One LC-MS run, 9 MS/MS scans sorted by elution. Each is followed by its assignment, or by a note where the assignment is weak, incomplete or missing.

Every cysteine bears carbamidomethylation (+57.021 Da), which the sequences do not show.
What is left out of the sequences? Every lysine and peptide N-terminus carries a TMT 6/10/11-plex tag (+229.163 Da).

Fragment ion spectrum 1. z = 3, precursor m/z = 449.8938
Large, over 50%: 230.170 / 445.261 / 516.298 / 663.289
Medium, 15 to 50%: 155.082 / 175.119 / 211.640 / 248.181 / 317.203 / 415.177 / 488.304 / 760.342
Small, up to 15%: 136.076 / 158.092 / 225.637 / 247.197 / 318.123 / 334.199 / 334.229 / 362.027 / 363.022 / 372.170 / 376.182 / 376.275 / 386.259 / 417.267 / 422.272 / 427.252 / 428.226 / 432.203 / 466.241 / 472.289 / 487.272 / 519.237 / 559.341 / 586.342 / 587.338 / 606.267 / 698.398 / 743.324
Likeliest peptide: SQAAPGSSPCR picked at isotope +1
Assignment confidence: almost certain
Lower-ranked matches: none close
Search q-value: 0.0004; Residues whose order the peaks leave open: P9-C10
Peak assignments:
* 175.12 = y1
* 432.20 = y3
* 519.24 = y4
* 606.27 = y5
* 663.29 = y6
* 760.34 = y7
* 317.20 = b1
* 445.26 = b2
* 516.30 = b3
* 587.34 = b4
* 158.09 = y1-NH3
* 318.12 = y2-NH3
* 415.18 = y3-NH3
* 427.25 = b2-H2O
* 417.27 = a2
* 488.30 = a3
* 559.34 = a4
* 155.08 = int(PG)
* 230.17 = whole tag

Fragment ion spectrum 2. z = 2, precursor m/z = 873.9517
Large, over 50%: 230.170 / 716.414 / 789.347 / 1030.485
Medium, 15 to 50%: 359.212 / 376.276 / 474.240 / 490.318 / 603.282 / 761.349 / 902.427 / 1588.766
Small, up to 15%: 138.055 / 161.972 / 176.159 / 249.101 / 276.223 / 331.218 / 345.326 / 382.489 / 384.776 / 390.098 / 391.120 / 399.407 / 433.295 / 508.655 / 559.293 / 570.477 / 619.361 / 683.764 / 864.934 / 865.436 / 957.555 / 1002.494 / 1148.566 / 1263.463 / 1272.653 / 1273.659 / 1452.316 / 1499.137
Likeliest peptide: EDEGEIQPENK picked at isotope +1
Assignment confidence: almost certain
Lower-ranked matches: none close
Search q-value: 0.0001; Residues whose order the peaks leave open: G4-E5
Peak assignments:
* 376.28 = y1
* 490.32 = y2
* 619.36 = y3
* 716.41 = y4
* 957.56 = y6
* 1272.65 = y9
* 359.21 = b1
* 474.24 = b2
* 603.28 = b3
* 789.35 = b5
* 902.43 = b6
* 1030.49 = b7
* 331.22 = a1
* 761.35 = a5
* 1002.49 = a7
* 864.93 = precursor-NH3++
* 230.17 = whole tag
* 865.44 = precursor-NH3++ M+1
* 1273.66 = y9 M+1

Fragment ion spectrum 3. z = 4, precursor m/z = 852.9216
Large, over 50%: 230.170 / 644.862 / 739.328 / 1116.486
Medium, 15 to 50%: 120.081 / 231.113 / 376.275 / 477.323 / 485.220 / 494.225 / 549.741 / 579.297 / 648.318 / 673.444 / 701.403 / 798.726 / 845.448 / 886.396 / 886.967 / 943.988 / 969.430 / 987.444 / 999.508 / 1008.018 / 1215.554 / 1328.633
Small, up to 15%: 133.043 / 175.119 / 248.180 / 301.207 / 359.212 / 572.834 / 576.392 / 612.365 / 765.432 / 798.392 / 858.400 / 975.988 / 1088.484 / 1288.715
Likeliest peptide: EGYCFTEVLQNM[+15.9949]CQIGSSNRNPVTK picked at isotope +2
Assignment confidence: almost certain
Lower-ranked matches: none close
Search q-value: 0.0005; Residues whose order the peaks leave open: G2-Y3, N11-M12, G16-S17, S18-N21
Peak assignments:
* 376.28 = y1
* 477.32 = y2
* 576.39 = y3
* 673.44 = y4
* 572.83 = y8++
* 1288.72 = y10
* 644.86 = y10++
* 701.40 = y11++
* 765.43 = y12++
* 845.45 = y13++
* 975.99 = y15++
* 359.21 = b1
* 579.30 = b3
* 739.33 = b4
* 886.40 = b5
* 987.44 = b6
* 1116.49 = b7
* 1215.55 = b8
* 1328.63 = b9
* 943.99 = y15-CH4SO++
* 969.43 = b6-H2O
* 858.40 = a5
* 1088.48 = a7
* 120.08 = immonium F
* 133.04 = immonium C(cam)
* 230.17 = whole tag

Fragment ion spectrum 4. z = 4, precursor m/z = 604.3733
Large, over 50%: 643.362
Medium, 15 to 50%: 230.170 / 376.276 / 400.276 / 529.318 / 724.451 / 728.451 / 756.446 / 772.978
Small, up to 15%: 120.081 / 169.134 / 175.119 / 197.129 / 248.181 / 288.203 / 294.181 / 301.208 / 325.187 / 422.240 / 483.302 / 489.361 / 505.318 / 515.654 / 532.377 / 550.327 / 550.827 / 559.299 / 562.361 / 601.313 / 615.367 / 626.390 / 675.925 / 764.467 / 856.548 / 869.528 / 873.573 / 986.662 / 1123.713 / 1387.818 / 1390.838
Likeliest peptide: AVENLIPPVQHILLDRK picked at isotope +1
Assignment confidence: almost certain
Lower-ranked matches: none close
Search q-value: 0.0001; Residues whose order the peaks leave open: L13-D15
Peak assignments:
* 376.28 = y1
* 532.38 = y2
* 873.57 = y5
* 986.66 = y6
* 1123.71 = y7
* 562.36 = y7++
* 626.39 = y8++
* 675.93 = y9++
* 724.45 = y10++
* 483.30 = y10+++
* 772.98 = y11++
* 515.65 = y11+++
* 301.21 = b1
* 400.28 = b2
* 529.32 = b3
* 643.36 = b4
* 756.45 = b5
* 869.53 = b6
* 856.55 = y5-NH3
* 764.47 = y11-NH3++
* 615.37 = a4
* 728.45 = a5
* 169.13 = int(PV-CO)
* 197.13 = int(PV)
* 294.18 = int(PPV)
* 325.19 = int(PVQ)
* 422.24 = int(PPVQ)
* 559.30 = int(PPVQH)
* 230.17 = whole tag

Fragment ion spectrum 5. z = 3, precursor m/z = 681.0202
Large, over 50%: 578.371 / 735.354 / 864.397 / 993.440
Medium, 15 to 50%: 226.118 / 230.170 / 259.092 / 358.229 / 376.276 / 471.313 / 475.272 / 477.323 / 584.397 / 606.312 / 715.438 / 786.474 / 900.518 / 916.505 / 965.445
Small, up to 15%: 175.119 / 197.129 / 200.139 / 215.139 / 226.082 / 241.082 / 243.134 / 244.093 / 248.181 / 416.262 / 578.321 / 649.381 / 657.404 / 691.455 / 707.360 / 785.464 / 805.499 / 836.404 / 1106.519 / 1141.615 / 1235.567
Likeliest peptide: GSTMEEELENITTK picked at isotope +1
Assignment confidence: highly likely
Lower-ranked matches: none close
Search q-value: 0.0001; Residues whose order the peaks leave open: G1-T3
Peak assignments:
* 376.28 = y1
* 477.32 = y2
* 578.37 = y3
* 691.46 = y4
* 805.50 = y5
* 475.27 = b3
* 606.31 = b4
* 735.35 = b5
* 864.40 = b6
* 993.44 = b7
* 1106.52 = b8
* 1235.57 = b9
* 578.32 = a4
* 707.36 = a5
* 836.40 = a6
* 965.45 = a7
* 197.13 = int(IT-H2O)
* 215.14 = int(IT)
* 226.08 = int(EN-H2O)
* 241.08 = int(EE-H2O)
* 243.13 = int(EL)
* 244.09 = int(EN)
* 259.09 = int(EE)
* 230.17 = whole tag

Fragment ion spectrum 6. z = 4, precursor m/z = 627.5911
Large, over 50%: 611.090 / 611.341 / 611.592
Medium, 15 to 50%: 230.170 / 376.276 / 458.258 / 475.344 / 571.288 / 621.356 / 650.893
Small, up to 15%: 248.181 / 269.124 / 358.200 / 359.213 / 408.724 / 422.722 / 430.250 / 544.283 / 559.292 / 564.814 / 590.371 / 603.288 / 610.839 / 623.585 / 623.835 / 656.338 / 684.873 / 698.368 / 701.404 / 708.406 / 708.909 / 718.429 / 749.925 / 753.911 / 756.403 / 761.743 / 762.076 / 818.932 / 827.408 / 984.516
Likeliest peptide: EAEREVM[+15.9949]DLLREAQDVK picked at isotope +2
Assignment confidence: almost certain
Lower-ranked matches: none close
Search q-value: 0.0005; Residues whose order the peaks leave open: V6-M7, L9-A13
Peak assignments:
* 376.28 = y1
* 475.34 = y2
* 590.37 = y3
* 718.43 = y4
* 650.89 = y9++
* 708.41 = y10++
* 359.21 = b1
* 430.25 = b2
* 559.29 = b3
* 358.20 = b4++
* 422.72 = b5++
* 603.29 = b8++
* 701.40 = y4-NH3
* 698.37 = b4-NH3
* 827.41 = b5-NH3
* 611.09 = precursor-CH4SO++++
* 230.17 = whole tag
* 611.34 = precursor-CH4SO++++ M+1
* 611.59 = precursor-CH4SO++++ M+2
* 708.91 = y10++ M+1

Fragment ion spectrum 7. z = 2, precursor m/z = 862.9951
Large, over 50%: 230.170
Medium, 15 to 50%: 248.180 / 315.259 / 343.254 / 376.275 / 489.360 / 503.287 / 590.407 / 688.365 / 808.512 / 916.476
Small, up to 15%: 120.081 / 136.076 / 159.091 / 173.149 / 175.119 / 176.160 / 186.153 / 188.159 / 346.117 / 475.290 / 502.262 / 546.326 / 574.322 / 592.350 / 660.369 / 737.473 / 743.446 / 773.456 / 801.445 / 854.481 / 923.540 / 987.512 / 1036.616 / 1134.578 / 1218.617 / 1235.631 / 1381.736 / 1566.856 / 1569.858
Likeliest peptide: LCANLDAFTIK picked at isotope +1
Assignment confidence: almost certain
Lower-ranked matches: none close
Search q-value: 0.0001; Residues whose order the peaks leave open: none
Peak assignments:
* 376.28 = y1
* 489.36 = y2
* 590.41 = y3
* 737.47 = y4
* 808.51 = y5
* 923.54 = y6
* 1036.62 = y7
* 1381.74 = y10
* 343.25 = b1
* 503.29 = b2
* 574.32 = b3
* 688.37 = b4
* 801.45 = b5
* 916.48 = b6
* 987.51 = b7
* 1134.58 = b8
* 1235.63 = b9
* 315.26 = a1
* 475.29 = a2
* 546.33 = a3
* 660.37 = a4
* 773.46 = a5
* 346.12 = int(CAN)
* 120.08 = immonium F
* 230.17 = whole tag

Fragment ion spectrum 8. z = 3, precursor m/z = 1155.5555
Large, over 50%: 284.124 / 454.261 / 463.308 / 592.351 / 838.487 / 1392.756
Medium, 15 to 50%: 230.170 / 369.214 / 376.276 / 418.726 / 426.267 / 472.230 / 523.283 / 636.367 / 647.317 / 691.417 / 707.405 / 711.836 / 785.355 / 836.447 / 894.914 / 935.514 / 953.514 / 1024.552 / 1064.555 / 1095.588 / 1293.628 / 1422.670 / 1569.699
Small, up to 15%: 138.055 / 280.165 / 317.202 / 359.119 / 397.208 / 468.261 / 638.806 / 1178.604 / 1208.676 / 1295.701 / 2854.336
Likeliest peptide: SHCIAEVENDEM[+15.9949]P[+15.9949]ADLPSLAADFVESK
Assignment confidence: more likely than not
Lower-ranked matches: none close
Peak assignments:
* 376.28 = y1
* 463.31 = y2
* 592.35 = y3
* 691.42 = y4
* 838.49 = y5
* 953.51 = y6
* 1024.55 = y7
* 1095.59 = y8
* 1208.68 = y9
* 1295.70 = y10
* 1392.76 = y11
* 317.20 = b1
* 454.26 = b2
* 426.27 = a2
* 359.12 = int(END)
* 369.21 = int(PSLA)
* 397.21 = int(ADLP)
* 230.17 = whole tag

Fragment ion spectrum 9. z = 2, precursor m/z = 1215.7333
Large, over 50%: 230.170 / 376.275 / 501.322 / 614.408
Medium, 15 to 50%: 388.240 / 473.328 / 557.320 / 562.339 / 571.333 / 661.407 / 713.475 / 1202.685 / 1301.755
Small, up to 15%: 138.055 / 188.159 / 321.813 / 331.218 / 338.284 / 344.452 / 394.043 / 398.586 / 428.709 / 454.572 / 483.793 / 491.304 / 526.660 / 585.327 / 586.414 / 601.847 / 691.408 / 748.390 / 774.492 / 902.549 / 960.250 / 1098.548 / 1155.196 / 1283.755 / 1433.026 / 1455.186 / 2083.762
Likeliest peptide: TGIIVTTSEAVLLQLVADK picked at isotope +1
Assignment confidence: almost certain
Lower-ranked matches: none close
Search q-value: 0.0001; Residues whose order the peaks leave open: T6-A10
Peak assignments:
* 376.28 = y1
* 491.30 = y2
* 562.34 = y3
* 661.41 = y4
* 774.49 = y5
* 902.55 = y6
* 331.22 = b1
* 388.24 = b2
* 501.32 = b3
* 614.41 = b4
* 713.48 = b5
* 1202.69 = b10
* 1301.76 = b11
* 473.33 = a3
* 586.41 = a4
* 230.17 = whole tag

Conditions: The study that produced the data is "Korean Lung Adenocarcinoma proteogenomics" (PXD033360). This sample is of Homo sapiens origin. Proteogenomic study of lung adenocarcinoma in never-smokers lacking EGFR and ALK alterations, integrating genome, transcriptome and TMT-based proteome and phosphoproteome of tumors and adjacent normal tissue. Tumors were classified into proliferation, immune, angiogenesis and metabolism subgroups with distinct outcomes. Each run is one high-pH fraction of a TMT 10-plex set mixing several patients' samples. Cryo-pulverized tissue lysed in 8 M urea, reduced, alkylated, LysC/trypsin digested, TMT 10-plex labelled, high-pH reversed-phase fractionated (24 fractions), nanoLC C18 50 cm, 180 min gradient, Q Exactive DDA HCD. Sample conditions: material: lung tissue; clinical group: never-smoker lung adenocarcinoma without EGFR or ALK alteration; extract: tryptic peptides, high-pH reversed-phase fraction, global proteome; fraction: 20. Proteolysis was carried out with trypsin. These are HCD spectra acquired on Q Exactive.